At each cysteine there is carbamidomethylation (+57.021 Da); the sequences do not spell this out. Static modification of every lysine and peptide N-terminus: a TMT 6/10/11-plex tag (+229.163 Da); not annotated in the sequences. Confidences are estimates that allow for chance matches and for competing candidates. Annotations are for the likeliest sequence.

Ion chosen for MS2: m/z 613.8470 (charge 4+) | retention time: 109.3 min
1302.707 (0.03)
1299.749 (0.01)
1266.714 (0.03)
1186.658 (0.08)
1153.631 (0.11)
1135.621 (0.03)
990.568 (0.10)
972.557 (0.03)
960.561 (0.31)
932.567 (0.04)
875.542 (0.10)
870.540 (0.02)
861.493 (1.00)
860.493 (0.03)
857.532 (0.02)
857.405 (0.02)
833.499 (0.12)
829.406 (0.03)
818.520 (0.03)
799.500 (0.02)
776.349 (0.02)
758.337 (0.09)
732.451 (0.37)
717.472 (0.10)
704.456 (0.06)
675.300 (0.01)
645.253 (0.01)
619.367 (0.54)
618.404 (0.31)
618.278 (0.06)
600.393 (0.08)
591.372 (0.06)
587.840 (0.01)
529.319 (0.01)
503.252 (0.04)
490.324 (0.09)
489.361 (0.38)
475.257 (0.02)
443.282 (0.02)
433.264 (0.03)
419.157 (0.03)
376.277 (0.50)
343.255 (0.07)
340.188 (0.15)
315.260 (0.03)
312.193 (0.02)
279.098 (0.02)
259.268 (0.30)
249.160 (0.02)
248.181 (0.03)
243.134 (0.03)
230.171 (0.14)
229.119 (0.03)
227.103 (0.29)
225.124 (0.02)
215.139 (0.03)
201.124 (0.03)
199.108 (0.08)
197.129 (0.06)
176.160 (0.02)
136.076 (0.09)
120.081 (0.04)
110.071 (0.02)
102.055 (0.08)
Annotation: 102.055 -> imm. E, 120.081 -> imm. F, 136.076 -> imm. Y, 197.129 -> internal VP, 199.108 -> internal PE-CO, 201.124 -> internal TV, 215.139 -> internal EI-CO, 225.124 -> internal EI-H2O, 227.103 -> internal PE, 229.119 -> internal EV, 230.171 -> whole tag, 243.134 -> internal EI, 279.098 -> internal YD, 315.260 -> a1, 340.188 -> internal PEI, 343.255 -> b1, 376.277 -> y1, 489.361 -> y2, 490.324 -> b2, 503.252 -> internal PEIY, 591.372 -> a3, 600.393 -> y3-H2O, 618.278 -> internal PEIYD, 618.404 -> y3, 619.367 -> b3, 675.300 -> internal PEIYDG, 704.456 -> a4, 717.472 -> y4, 732.451 -> b4, 818.520 -> y5, 833.499 -> a5, 857.532 -> y6-H2O, 861.493 -> b5, 875.542 -> y6, 932.567 -> a6, 960.561 -> b6, 972.557 -> y7-H2O, 990.568 -> y7, 1135.621 -> y8-H2O, 1153.631 -> y8, 1186.658 -> b8, 1266.714 -> y9, 1299.749 -> b9
Potential peptides:
1. LFEIEVPEIYDGTVELK, 99%
Chemical formula: C109[13C]8H184N20[15N]2O34
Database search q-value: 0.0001
Neutral mass: 2451.359 Da

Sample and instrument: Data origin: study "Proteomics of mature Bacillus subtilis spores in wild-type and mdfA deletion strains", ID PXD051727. The sample derives from Bacillus subtilis PY79. The enzyme used for digestion was trypsin. The data come from Orbitrap Fusion.